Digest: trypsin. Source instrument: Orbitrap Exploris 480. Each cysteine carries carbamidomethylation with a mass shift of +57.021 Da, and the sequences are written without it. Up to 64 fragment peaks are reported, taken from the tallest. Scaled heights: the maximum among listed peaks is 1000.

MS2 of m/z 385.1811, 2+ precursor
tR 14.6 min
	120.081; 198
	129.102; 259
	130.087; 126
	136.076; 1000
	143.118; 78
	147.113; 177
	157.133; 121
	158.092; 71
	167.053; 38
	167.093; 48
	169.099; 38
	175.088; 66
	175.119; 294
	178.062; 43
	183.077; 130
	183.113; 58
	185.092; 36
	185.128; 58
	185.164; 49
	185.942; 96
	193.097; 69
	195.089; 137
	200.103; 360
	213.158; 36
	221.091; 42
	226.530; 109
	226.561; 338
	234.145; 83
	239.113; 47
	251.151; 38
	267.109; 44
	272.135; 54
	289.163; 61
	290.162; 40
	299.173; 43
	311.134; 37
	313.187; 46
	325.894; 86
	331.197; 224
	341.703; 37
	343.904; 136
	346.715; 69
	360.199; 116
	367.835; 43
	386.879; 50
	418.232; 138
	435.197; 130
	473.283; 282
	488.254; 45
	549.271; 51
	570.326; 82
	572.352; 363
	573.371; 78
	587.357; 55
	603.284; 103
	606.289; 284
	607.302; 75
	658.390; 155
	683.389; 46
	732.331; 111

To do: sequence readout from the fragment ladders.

The precursor, m/z 385.1811 with charge state 2+, has neutral mass 768.348 Da.

y series read C-terminus first; origin at water plus a proton (19.018):
y1 147.113: +128.095 = K
y2 234.145: +87.032 = S
y3 331.197: +97.052 = P
y4 418.232: +87.035 = S
y5 549.271: +131.039 = M
y6 606.289: +57.018 = G
The last y ion falls 163.07 short of MH+, which corresponds to Y

matched_peptide = YGMSPSK; calculated_mass = 768.348 Da.

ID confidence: 99%
Fragment annotation:
ion	m/z
imm. Y	136.076
y6+	606.289
y1-H2O+	129.102
y3+	331.197
y1+	147.113
y4+	418.232
y1-NH3+	130.087
y2+	234.145
a2+	193.097
y5+	549.271
y3-H2O+	313.187
b2+	221.091